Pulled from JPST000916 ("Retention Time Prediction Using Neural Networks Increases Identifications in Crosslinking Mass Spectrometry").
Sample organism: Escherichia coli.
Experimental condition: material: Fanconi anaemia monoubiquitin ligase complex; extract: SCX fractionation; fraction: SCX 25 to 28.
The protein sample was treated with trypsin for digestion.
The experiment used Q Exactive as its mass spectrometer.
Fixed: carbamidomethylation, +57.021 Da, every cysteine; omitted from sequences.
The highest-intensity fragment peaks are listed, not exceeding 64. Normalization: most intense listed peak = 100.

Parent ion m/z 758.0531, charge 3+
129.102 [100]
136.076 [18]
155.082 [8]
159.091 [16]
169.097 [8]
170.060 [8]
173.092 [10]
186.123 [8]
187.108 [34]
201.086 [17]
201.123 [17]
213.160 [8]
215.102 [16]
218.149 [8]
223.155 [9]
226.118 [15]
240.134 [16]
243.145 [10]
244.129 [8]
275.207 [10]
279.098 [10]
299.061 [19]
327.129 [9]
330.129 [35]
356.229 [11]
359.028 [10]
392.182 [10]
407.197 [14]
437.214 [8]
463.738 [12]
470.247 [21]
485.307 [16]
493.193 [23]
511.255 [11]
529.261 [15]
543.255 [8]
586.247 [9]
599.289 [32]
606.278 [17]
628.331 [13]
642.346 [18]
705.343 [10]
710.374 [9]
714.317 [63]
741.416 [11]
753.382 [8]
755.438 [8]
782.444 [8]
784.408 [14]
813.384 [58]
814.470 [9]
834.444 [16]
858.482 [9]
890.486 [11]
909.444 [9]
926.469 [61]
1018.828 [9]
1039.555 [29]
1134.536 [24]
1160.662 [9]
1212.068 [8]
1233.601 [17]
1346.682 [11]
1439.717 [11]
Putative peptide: DVDYIVKDGEVIIVDEHTGR
Match confidence: high, 99%
Alternatives: none
PTMs: none
Elemental formula: C99H158N26O35
Calculated mass: 2271.1383 Da
Precursor error: -0.4 ppm
Matched intensity: 53%
Bonds covered: 13 of 19
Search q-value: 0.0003
Protein's organism: Escherichia coli
Neutral mass: 2271.137 Da
Ion assignments: {"Imm-Y": 136.076, "a2": 187.108, "internal-IV": 213.160, "b2": 215.102, "internal-KD": 244.129, "internal-DY": 279.098, "b3": 330.129, "internal-DYI": 392.182, "y7++": 407.197, "y8++": 463.738, "y4": 470.247, "b4": 493.193, "y5": 599.289, "b5": 606.278, "b6": 705.343, "y6": 714.317, "y14++": 784.408, "y7": 813.384, "y16++": 890.486, "y8-NH3": 909.444, "y8": 926.469, "y9": 1039.555, "b10": 1134.536, "b11": 1233.601, "b12": 1346.682, "y13": 1439.717}